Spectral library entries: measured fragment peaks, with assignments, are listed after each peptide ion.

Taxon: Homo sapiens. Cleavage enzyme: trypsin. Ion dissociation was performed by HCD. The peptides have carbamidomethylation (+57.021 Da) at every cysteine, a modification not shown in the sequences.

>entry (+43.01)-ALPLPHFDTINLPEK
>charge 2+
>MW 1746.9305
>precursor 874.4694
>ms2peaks
(120.081,87) [imm F]  (130.086,66) [y1-NH3]  (136.076,50)  (147.113,103) [y1]  (171.113,54)  (171.149,74)  (183.149,203) [internal-LP-CO]  (199.144,55)
(199.180,112)  (211.144,182) [internal-LP]  (227.102,72) [internal-PE]  (228.134,241) [b2]  (235.119,121) [internal-PH]  (244.093,63)  (282.181,94)  (314.171,67)
(325.187,352) [b3]  (373.208,557) [y3]  (445.256,54) [internal-PLPH]  (486.292,69) [y4]  (600.335,64) [y5]  (607.315,89) [y10(2+)]  (655.840,964) [y11(2+)]  (760.909,1000) [y13(2+)]
(817.451,155) [y14(2+)]  (852.969,379)  (865.961,160) [precursor-NH3(2+)]  (928.547,50)  (938.474,111)  (1035.526,54) [b9]  (1059.554,73)  (1076.562,153) [y9]
(1148.606,93) [b10]  (1161.639,63)  (1172.624,84)  (1213.621,77) [y10]  (1262.655,60) [b11]  (1310.675,454) [y11]  (1375.739,126) [b12]  (1520.802,121) [y13]
$$$$
Conf.: 0.99

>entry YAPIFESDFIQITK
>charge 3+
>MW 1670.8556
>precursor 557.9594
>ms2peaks
(101.071,89) [imm Q]  (102.055,228) [imm E]  (104.053,97)  (110.071,128)  (120.081,1000) [imm F]  (129.102,376) [y1-H2O]  (130.065,82)  (130.086,109) [y1-NH3]
(136.076,418) [imm Y]  (147.112,201) [y1]  (159.093,86)  (159.113,424)  (171.149,411)  (183.149,360) [internal-PI-CO]  (187.108,223)  (199.144,134)
(201.123,76)  (207.113,242) [a2]  (211.144,234) [internal-PI]  (233.164,80)  (235.107,194) [b2]  (242.151,104) [internal-IQ]  (248.160,157) [y2]  (277.118,88) [internal-FE]
(310.177,78)  (332.159,84) [b3]  (358.211,83) [internal-PIF]  (361.244,132) [y3]  (445.243,73) [b4]  (471.291,73) [y4-H2O]  (472.277,124) [y4-NH3]  (489.304,190) [y4]
(592.312,94) [b5]  (602.386,222) [y5]  (689.313,99) [internal-PIFESD]  (739.364,83)  (749.453,140) [y6]  (902.442,87)  (923.470,73)  (951.510,101) [y8]
$$$$
Conf.: 0.99

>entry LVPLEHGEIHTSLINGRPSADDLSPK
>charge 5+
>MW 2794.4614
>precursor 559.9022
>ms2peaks
(110.071,149) [imm H]  (120.082,61)  (136.076,67)  (147.114,88) [y1]  (183.150,147) [internal-PL-CO]  (185.165,681) [a2]  (211.145,104) [internal-PL]  (213.160,150) [b2]
(226.154,76) [y2-H2O]  (244.166,275) [y2]  (331.200,92) [y3]  (340.190,78) [internal-PLE]  (443.237,87)  (457.235,72) [y13(3+)]  (507.760,77)  (541.790,91)
(551.274,108)  (603.322,83) [y17(3+)]  (607.820,92)  (622.326,68)  (628.820,85) [y12(2+)]  (642.082,328)  (642.339,129)  (642.593,65)
(646.586,1000)  (646.837,731)  (663.323,63)  (685.363,77) [y13(2+)]  (714.030,165)  (741.911,78) [y14(2+)]  (742.400,74)  (748.714,204) [y21(3+)]
(751.727,77)  (776.401,117) [y15-H2O(2+)]  (785.415,181) [y15(2+)]  (786.078,78)  (791.741,97) [y22(3+)]  (829.437,115) [y23(3+)]  (835.942,183) [y16(2+)]  (1070.547,79)
$$$$
Conf.: 0.99

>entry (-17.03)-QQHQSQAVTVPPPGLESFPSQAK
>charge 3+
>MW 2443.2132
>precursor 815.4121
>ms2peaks
(101.071,15) [imm Q]  (126.054,41)  (129.102,17) [y1-H2O]  (136.075,17)  (147.112,16) [y1]  (167.118,17) [internal-PP-CO]  (195.113,33) [internal-PP]  (218.149,15) [y2]
(254.150,22)  (298.212,18)  (396.175,39) [b7(2+)]  (431.713,15)  (445.709,18) [b8(2+)]  (487.228,170) [b9-H2O(2+)]  (496.234,64) [b9(2+)]  (505.215,33) [b4]
(530.294,39) [y5]  (536.762,55) [b10-H2O(2+)]  (547.334,24)  (548.337,32)  (580.800,69) [y11(2+)]  (592.247,22) [b5]  (629.327,236) [y12(2+)]  (677.854,1000) [y13(2+)]
(720.306,63) [b6]  (764.398,19) [y7]  (791.343,121) [b7]  (825.414,21)  (878.403,42)  (890.411,144) [b8]  (973.449,253) [b9-H2O]  (991.454,64) [b9]
(1046.499,22)  (1063.541,16) [y10]  (1072.517,232) [b10-H2O]  (1090.529,93) [b10]  (1160.594,106) [y11]  (1235.556,15)  (1257.648,118) [y12]  (1354.701,215) [y13]
$$$$
Conf.: 0.99